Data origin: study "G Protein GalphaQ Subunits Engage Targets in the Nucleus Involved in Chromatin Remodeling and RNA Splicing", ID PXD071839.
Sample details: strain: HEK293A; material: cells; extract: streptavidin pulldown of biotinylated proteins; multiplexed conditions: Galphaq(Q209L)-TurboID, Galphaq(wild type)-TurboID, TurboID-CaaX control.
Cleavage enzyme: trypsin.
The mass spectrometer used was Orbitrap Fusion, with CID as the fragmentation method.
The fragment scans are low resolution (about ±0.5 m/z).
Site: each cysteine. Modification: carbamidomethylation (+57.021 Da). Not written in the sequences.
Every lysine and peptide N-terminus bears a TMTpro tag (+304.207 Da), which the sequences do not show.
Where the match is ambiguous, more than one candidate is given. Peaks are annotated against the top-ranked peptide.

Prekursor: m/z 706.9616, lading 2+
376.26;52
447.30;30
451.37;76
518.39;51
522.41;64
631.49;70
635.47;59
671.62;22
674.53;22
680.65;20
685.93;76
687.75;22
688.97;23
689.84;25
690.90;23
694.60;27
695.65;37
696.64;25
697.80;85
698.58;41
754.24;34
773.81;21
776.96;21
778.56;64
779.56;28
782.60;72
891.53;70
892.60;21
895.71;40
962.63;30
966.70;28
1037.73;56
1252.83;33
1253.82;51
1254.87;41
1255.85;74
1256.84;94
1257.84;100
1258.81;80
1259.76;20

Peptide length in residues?
8 residues.

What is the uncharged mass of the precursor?
It comes to 1411.909 Da, via (m/z − 1.00728) × 2.

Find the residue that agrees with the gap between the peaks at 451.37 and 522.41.
Gap: 71.04 | Match: alanine (A) | Residue mass: 71.04

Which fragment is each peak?
451.37: y1 +K, 522.41: y2 +A, 635.47: y3 +I, 782.60: y4 +F, 895.71: y5 +L, 966.70: y6 +A, 1037.73: y7 +A, 376.26: b1 +A, 447.30: b2 +A, 518.39: b3 +A, 631.49: b4 +L, 778.56: b5 +F, 891.53: b6 +I, 962.63: b7 +A, 697.80: parent-H2O^2, 779.56: b5 iso1, 892.60: b6 iso1

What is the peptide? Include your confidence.
AAALFIAK
Assignment confidence: very high
Other contenders: none found

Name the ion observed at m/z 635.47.
m/z 635.47 is assigned as y3, that is, the last 3 residues (IAK), charge 1+.